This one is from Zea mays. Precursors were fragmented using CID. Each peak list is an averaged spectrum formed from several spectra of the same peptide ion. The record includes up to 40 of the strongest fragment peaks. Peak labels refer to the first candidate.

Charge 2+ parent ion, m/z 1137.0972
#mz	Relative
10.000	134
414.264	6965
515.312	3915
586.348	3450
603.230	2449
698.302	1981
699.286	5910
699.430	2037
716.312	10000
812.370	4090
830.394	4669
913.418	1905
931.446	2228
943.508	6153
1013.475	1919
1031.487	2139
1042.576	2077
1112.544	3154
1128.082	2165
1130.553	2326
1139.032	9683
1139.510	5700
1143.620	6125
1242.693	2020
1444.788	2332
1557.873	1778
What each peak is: 716.312 is b7, 414.264 is y4, 943.508 is y9, 1143.620 is y11, 699.286 is b7-NH3, 812.370 is b8-NH3, 515.312 is y5, 586.348 is y6, 1112.544 is b11-H2O, 603.230 is b6, 1444.788 is y14, 1130.553 is b11, 1128.082 is precursor-H2O++, 1031.487 is b10, 1042.576 is y10, 699.430 is y7, 1242.693 is y12, 698.302 is b7-H2O, 1013.475 is b10-H2O, 913.418 is b9-NH3, 1557.873 is y15
Sequences that fit:
- ANSESNIITTVTVN(deam)EIATPGLK (prob. 0.99)
Theoretical neutral mass: 2272.1798 Da
Share of listed intensity explained: 77%
Cleavages seen: 11 of 21
Order not shown by the fragments: A1-N6, N14-E15, P19-K22